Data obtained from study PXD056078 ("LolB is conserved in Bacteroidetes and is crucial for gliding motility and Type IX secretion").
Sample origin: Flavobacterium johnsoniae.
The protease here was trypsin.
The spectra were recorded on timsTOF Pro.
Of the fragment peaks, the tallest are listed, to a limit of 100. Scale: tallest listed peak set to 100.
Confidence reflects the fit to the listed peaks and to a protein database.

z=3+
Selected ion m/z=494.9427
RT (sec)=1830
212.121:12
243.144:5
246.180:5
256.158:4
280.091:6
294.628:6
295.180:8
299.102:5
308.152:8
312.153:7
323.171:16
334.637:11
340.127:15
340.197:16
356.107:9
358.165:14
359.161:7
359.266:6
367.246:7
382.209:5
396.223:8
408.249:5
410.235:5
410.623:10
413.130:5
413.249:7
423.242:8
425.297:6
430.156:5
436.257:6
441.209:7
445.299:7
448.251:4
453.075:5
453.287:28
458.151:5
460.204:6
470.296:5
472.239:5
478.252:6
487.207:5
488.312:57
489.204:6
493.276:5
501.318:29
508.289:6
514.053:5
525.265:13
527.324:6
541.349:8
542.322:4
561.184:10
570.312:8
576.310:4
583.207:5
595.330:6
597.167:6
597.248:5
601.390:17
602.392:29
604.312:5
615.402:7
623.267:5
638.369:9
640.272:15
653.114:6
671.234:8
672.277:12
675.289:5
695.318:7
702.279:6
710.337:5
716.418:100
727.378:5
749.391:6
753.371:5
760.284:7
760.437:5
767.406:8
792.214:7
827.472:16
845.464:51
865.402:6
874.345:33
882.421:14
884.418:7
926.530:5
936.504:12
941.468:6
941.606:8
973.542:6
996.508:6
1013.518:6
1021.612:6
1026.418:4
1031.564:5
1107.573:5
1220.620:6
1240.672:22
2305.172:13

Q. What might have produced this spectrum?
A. KNPLGQEDIEIVK - 99%

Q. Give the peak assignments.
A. [(243.144, "b2"), (246.180, "y2"), (323.171, "b3-NH3"), (340.197, "b3"), (359.266, "y3"), (382.209, "internal-NPLG"), (396.223, "internal-PLGQ"), (423.242, "y7^2"), (430.156, "internal-GQED"), (436.257, "b4-NH3"), (453.287, "b4"), (470.296, "y4-H2O"), (478.252, "y8-H2O^2"), (487.207, "internal-EDIE"), (488.312, "y4"), (493.276, "b5-NH3"), (525.265, "internal-PLGQE"), (601.390, "y5"), (638.369, "b6"), (716.418, "y6"), (749.391, "b7-H2O"), (767.406, "b7"), (845.464, "y7"), (865.402, "b8-NH3"), (882.421, "b8"), (1013.518, "y9-NH3"), (1220.620, "b11-NH3"), (1240.672, "y11")]

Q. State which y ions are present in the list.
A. y2, y3, y4, y5, y6, y7 and y11.

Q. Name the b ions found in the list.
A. b2, b3, b4, b6, b7 and b8.

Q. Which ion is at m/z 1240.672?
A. The identity of the m/z 1240.672 peak is y11: the last 11 residues (PLGQEDIEIVK), charge 1+.

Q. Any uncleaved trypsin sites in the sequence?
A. The missed-cleavage count is 1, with no cut after K1.